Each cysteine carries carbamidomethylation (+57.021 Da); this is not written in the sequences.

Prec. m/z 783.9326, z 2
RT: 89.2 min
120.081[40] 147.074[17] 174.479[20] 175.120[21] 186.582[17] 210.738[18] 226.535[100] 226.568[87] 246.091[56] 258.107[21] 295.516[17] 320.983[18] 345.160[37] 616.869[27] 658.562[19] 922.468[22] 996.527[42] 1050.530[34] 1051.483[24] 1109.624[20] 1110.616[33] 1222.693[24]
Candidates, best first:
#1 MNVLLTTYEITLR (strong, 90%)
PTMs: none | Elemental formula: C70H119N17O21S | Backbone bonds with an ion: 5 of 12 | Measured neutral mass: 1565.851 Da
Peak identities: 175.120 y1, 246.091 b2, 345.160 b3, 996.527 y8, 1109.624 y9, 1222.693 y10

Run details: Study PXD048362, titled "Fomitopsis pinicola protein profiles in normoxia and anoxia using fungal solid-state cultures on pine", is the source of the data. Sample source (organism): Fomitopsis pinicola. Proteins run briefly into SDS-PAGE, excised as a single band, trypsin digested; peptides analysed by LC-MS/MS on an Orbitrap (Q-Exactive HF / Exploris 480). Proteins were cut into peptides with trypsin. Spectra were acquired on Orbitrap Exploris 480.